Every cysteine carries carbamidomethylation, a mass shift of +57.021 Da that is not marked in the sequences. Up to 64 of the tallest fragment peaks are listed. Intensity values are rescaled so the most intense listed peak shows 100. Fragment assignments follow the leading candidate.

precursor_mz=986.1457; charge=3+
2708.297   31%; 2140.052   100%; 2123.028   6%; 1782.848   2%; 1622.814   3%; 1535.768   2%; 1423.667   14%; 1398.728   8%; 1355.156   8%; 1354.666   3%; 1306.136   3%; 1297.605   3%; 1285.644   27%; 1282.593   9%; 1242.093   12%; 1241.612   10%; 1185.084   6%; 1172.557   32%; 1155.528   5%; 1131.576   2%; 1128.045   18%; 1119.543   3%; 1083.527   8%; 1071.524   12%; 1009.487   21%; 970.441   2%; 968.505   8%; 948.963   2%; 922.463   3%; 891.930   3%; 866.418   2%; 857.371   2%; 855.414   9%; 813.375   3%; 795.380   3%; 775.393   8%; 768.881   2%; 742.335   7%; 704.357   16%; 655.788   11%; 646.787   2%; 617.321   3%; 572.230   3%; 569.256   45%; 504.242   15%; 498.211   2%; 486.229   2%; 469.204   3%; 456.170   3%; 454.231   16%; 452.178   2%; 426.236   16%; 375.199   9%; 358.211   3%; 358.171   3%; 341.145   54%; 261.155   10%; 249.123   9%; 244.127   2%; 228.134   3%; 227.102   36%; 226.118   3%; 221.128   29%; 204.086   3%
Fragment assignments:
261.155 y2 +NK
375.199 y3 +N
504.242 y4 +E
617.321 y5 +I
704.357 y6 +S
775.393 y7 +A
922.463 y8 +F
1009.487 y9 +S
1172.557 y10 +Y
1285.644 y11 +I
1398.728 y12 +L
1535.768 y13 +H
1622.814 y14 +S
1782.848 y15 +C
891.930 y15^2+
2140.052 y18 +PFL
1128.045 y19^2+ +D
1241.612 y21^2+ +NI
1306.136 y22^2+ +E
2708.297 y23 +P
1354.666 y23^2+
249.123 b2 +FT
244.127 y2-NH3
358.171 y3-NH3
486.229 y4-H2O
1155.528 y10-NH3
2123.028 y18-NH3
1119.543 y19-NH3^2+
1297.605 y22-NH3^2+
572.230 b5-NH3
221.128 a2
227.102 int. PE
228.134 int. NI
341.145 int. PEN
358.211 int. PFL
454.231 int. PENI
498.211 int. LCSH
569.256 int. PENID
742.335 int. PFLCSH
Possible peptides:
1. FTPENIDPFLCSHLIYSFASIENNK | 99%
Molecular formula: C135H198N32O41S
Precursor mass error: +1.3 ppm
Cleavages seen: 19 of 24
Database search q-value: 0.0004
Species: Homo sapiens
Measured neutral mass: 2955.415 Da

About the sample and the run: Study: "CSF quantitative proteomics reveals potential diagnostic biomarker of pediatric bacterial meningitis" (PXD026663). The sample originates from Homo sapiens. The proteins underwent trypsin digestion. The experiment used Q Exactive as its mass spectrometer. Processing: isotope clusters collapsed and converted to charge 1; other peaks left as measured.